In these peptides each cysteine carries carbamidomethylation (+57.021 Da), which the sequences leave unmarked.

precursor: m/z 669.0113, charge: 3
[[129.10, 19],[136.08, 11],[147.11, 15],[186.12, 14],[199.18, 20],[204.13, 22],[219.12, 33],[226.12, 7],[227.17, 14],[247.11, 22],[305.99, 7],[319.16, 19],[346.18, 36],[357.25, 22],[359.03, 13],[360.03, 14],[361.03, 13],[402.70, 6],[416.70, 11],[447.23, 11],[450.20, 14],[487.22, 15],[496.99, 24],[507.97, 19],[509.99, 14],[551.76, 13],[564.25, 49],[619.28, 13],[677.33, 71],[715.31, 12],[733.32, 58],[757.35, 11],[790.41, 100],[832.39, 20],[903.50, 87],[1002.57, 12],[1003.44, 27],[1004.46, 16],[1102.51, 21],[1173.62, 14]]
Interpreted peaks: 790.41 [y7], 903.50 [y8], 677.33 [y6], 733.32 [b7], 564.25 [y5], 346.18 [b3], 219.12 [a2], 1003.44 [b10], 247.11 [b2], 204.13 [y2], 1102.51 [b11], 199.18 [internal-IL-CO], 832.39 [b8], 129.10 [y1-H2O], 319.16 [y3], 147.11 [y1], 450.20 [y4], 186.12 [y2-H2O], 1173.62 [y11], 227.17 [internal-IL], 619.28 [b6], 715.31 [b7-H2O], 1002.57 [y9], 447.23 [b4]
Potential peptides:
1) M(+15.99)VVTGDNVGNVILLNMDGK [99%]
Modifications: oxidation on M1
Calculated mass: 2004.0020 Da
Precursor mass error: +5.0 ppm
Intensity explained: 77%
Species: Homo sapiens
Neutral mass: 2004.012 Da
Order not fixed by the main ion series: M1-V2, G5-D6, G9-N10

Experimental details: Sample species: Homo sapiens. Digest: trypsin. Tandem mass spectra were obtained by HCD.